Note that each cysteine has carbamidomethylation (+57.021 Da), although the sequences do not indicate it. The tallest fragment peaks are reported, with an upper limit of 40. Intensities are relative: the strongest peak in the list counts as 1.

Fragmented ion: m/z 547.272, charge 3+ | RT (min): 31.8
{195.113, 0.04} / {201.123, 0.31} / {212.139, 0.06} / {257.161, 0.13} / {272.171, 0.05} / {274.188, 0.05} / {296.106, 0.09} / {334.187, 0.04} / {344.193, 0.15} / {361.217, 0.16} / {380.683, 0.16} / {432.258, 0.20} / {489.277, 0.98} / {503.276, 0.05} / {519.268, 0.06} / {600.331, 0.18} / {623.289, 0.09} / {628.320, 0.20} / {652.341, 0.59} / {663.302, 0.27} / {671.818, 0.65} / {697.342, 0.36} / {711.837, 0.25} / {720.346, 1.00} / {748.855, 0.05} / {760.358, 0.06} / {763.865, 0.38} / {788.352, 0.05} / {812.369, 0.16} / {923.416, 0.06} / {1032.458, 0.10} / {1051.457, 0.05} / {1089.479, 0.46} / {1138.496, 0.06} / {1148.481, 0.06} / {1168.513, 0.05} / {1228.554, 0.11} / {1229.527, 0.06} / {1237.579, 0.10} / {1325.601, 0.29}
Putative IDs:
* ISPPRGGYCYGASVR	0.99
Modified residues: only the fixed ones
Share of listed intensity explained: 80%
Bond coverage: 12 of 14
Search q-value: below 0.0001
Source protein: Uncharacterized protein (LMXM_04_0050, E9AJY9)
Residues: 321-335
Protein's organism: Leishmania mexicana
Labelled peaks: 195.113: internal PP, 201.123: b2, 257.161: y2-NH3, 274.188: y2, 344.193: y3-NH3, 361.217: y3, 432.258: y4, 489.277: y5, 623.289: y11 2+, 628.320: internal PPRGGY, 652.341: y6, 663.302: y12-NH3 2+, 671.818: y12 2+, 711.837: y13-NH3 2+, 720.346: y13 2+, 763.865: y14 2+, 812.369: y7, 1032.458: y9, 1089.479: y10, 1228.554: y11-NH3, 1325.601: y12-NH3

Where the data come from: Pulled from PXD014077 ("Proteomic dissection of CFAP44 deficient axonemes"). Sample origin: Leishmania mexicana MHOM/GT/2001/U1103. Cleaved with trypsin. Which instrument and fragmentation? Q Exactive and HCD.